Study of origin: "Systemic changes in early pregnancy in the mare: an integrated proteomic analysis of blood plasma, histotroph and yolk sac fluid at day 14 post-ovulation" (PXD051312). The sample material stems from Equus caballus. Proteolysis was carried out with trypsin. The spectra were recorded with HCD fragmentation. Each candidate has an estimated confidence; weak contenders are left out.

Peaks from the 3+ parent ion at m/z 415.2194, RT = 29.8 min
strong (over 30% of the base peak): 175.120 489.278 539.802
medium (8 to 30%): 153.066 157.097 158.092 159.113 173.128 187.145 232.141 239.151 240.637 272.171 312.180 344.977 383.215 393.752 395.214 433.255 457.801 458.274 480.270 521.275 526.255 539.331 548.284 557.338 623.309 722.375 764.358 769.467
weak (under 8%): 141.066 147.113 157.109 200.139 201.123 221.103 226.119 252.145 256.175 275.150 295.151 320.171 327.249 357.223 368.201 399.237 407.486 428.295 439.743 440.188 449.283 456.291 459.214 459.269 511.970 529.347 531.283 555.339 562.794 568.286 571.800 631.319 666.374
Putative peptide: TTVRVPMM(ox)HR
How sure: likely
Competing matches: TTVRVPM(ox)MHR (unlikely)
Peak labels (top candidate):
- y1, 175.120
- y8-CH4SO^2, 489.278
- y9-CH4SO^2, 539.802
- y1-NH3, 158.092
- y5-CH4SO, 623.309
- y2, 312.180
- y3-CH4SO, 395.214
- b5-H2O, 539.331
- b4, 458.274
- y6-CH4SO, 722.375
- b9-H2O^2, 526.255
- b5, 557.338
- y8^2, 521.275
- int. TVR, 357.223
- y2-NH3, 295.151
- y1-H2O, 157.109
- y9^2, 571.800
- y9-H2O^2, 562.794
- int. TVRV, 456.291
- y3, 459.214
- a5, 529.347